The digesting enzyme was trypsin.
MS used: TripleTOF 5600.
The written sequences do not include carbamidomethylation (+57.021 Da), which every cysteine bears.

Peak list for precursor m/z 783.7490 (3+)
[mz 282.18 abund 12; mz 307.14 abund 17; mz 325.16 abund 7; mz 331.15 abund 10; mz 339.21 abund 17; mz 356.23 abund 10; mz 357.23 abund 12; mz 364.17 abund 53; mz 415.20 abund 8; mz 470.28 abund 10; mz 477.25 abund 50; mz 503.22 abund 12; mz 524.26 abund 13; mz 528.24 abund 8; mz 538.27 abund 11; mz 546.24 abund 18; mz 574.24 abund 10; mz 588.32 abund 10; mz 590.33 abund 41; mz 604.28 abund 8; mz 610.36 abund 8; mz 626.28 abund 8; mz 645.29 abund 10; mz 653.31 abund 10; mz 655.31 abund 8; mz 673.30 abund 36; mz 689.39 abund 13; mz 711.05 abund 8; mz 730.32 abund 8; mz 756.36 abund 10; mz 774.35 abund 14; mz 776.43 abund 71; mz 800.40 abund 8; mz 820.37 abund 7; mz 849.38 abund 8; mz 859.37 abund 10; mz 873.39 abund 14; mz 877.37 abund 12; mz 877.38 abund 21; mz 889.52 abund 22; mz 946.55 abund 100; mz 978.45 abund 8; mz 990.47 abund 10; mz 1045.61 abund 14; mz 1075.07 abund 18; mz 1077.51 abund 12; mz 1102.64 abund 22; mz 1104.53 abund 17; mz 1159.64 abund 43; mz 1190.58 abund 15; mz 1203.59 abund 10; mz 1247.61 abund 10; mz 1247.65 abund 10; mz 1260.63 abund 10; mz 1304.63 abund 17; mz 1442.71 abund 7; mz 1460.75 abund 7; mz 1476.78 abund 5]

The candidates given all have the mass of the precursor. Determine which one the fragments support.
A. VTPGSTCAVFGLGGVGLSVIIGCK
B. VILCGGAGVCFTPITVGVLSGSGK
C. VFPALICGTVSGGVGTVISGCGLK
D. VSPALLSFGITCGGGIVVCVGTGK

VTPGSTCAVFGLGGVGLSVIIGCK, option A. Counting the matched b and y ions gives 18 for A, 0 for B, 1 for C and 0 for D.

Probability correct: 0.99
Fragment matches:
m/z 307.14: y2
m/z 364.17: y3
m/z 477.25: y4
m/z 590.33: y5
m/z 689.39: y6
m/z 776.43: y7
m/z 889.52: y8
m/z 946.55: y9
m/z 1045.61: y10
m/z 1102.64: y11
m/z 1159.64: y12
m/z 1075.07: y22^2
m/z 774.35: b8
m/z 1077.51: b11
m/z 1190.58: b12
m/z 1247.61: b13
m/z 1304.63: b14
m/z 1460.75: b16
m/z 1442.71: b16-H2O
m/z 331.15: internal-CAV